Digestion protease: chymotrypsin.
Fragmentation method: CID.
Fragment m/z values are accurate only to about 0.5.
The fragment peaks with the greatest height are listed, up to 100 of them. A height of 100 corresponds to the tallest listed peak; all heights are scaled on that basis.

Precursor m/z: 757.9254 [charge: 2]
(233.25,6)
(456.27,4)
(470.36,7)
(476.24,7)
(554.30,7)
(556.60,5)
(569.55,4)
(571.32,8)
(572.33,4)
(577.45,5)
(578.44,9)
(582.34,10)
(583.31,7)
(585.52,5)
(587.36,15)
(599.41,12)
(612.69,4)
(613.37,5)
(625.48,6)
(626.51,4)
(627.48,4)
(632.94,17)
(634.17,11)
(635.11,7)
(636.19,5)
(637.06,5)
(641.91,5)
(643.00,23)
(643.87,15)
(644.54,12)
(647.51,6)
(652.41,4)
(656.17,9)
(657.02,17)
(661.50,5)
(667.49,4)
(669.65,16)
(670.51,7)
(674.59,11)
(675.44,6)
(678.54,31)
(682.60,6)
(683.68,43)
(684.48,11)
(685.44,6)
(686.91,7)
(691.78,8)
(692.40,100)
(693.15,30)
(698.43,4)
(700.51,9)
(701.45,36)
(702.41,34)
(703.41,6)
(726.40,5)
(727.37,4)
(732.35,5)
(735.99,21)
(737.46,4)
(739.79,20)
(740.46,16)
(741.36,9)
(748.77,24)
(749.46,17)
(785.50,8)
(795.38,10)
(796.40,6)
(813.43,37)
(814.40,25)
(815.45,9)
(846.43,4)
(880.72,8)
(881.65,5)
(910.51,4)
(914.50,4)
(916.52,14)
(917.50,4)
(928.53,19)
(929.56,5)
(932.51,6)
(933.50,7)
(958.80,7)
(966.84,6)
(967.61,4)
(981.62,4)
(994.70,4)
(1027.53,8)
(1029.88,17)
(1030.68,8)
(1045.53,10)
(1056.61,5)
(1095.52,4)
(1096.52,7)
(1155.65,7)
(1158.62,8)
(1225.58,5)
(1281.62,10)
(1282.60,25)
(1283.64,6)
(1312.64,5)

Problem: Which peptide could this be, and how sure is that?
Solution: VEKLETLDKNNVL
Estimated confidence: near certain, 99%
Also possible: none found

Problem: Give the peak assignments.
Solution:
470.36 → b4+
571.32 → a5+
582.34 → b5-NH3+
587.36 → y5+
599.41 → b5+
643.00 → b11++
692.40 → b12++
700.51 → b6+
702.41 → y6+
703.41 → y6+ iso1
748.77 → prec-H2O++
785.50 → a7+
795.38 → b7-H2O+
813.43 → b7+
814.40 → b7+ iso1
815.45 → y7+
910.51 → b8-H2O+
916.52 → y8+
917.50 → y8+ iso1
928.53 → b8+
929.56 → b8+ iso1
1027.53 → y9-H2O+
1045.53 → y9+
1056.61 → b9+
1158.62 → y10+